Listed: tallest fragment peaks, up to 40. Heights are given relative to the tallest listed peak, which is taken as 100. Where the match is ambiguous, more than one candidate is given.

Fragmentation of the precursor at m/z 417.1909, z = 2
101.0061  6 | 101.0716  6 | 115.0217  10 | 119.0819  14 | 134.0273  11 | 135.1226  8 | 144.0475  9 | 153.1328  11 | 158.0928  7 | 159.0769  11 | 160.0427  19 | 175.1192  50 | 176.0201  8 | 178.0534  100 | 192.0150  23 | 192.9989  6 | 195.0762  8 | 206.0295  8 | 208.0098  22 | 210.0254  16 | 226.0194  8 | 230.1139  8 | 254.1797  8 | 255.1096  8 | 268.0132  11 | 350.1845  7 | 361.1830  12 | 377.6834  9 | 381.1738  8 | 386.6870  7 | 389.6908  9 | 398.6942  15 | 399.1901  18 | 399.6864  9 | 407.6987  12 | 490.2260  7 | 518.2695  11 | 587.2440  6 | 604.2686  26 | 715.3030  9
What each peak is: 175.1192 [y1 +R], 361.1830 [y3 +GE], 490.2260 [y4 +E], 604.2686 [y5 +N], 230.1139 [b2 +TQ], 158.0928 [y1-NH3], 587.2440 [y5-NH3], 715.3030 [y6-NH3], 101.0716 [Imm-Q]
Putative peptide: TQNEGER
Confidence: near certain, 99%
Modified residues: none; Formula: C31H52N12O15; Theoretical neutral mass: 832.3675 Da; Error: -0.3 ppm; Intensity explained: 23%; Bonds covered: 4 of 6; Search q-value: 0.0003

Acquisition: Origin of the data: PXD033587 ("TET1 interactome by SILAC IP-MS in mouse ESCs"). The sample is from Mus musculus. Experimental condition: material: embryonic stem cells; silac mix: Tet1 FLAG IP (light) vs empty vector IP (heavy). Proteins were digested with trypsin. MS instrument: LTQ Orbitrap Velos | fragmentation: HCD.